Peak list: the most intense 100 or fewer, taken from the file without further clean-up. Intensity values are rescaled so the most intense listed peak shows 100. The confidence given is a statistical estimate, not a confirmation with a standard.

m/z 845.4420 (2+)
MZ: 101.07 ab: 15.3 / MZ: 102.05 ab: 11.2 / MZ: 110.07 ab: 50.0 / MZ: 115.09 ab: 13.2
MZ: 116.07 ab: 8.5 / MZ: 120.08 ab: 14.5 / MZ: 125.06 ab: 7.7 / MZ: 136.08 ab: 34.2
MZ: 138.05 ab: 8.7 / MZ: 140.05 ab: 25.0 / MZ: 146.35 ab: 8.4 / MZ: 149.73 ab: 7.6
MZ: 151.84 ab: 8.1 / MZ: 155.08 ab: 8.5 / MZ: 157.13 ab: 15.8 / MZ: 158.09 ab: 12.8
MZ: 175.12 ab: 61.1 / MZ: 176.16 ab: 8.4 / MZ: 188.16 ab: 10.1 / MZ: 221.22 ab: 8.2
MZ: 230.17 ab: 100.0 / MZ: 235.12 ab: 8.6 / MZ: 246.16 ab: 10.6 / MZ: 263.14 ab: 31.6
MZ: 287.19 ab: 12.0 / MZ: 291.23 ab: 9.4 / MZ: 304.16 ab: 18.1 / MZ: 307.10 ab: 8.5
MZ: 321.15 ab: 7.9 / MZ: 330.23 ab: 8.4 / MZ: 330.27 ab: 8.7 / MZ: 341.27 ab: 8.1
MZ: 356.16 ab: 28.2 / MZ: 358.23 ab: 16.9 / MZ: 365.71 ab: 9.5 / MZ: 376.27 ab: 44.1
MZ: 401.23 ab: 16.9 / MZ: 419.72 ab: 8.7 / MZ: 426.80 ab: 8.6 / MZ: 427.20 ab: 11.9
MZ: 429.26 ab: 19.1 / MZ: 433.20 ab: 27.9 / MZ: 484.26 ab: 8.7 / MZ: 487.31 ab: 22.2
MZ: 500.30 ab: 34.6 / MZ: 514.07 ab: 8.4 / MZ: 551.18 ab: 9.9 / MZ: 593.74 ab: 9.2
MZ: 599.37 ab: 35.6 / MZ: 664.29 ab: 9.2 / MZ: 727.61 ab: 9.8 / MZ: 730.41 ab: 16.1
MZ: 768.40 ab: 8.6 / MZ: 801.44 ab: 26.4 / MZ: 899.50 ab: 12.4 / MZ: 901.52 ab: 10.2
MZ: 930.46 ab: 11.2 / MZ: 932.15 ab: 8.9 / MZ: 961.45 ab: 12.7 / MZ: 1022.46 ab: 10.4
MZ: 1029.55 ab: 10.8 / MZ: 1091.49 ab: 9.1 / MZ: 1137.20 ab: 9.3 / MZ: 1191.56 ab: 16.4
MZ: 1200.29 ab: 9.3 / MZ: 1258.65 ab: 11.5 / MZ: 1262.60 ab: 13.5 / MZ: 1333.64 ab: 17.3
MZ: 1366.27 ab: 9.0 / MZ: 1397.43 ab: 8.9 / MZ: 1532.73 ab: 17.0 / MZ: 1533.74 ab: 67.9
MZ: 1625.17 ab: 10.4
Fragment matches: 175.12 (y1); 304.16 (y2); 433.20 (y3); 1091.49 (y9); 287.19 (b1); 358.23 (b2); 429.26 (b3); 500.30 (b4); 599.37 (b5); 730.41 (b6); 801.44 (b7); 1029.55 (b9); 158.09 (y1-NH3); 330.23 (a2); 102.05 (imm(E)); 230.17 (cleaved tag)
Suggested sequence: [TMT6plex]-GAAAVMAVELDEER
Confidence: 0.90
Mods: a TMT 6/10/11-plex tag on the N-terminus; Formula: C68[13C]4H121N18[15N]O25S; Precursor error: +5.2 ppm; Cleavages seen: 11 of 13; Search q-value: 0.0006; Organism: Nematostella vectensis; Observed mass: 1688.869 Da

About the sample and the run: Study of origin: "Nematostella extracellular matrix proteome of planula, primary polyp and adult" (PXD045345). Organism: Nematostella vectensis. The sample was digested using trypsin. Source instrument: Q Exactive.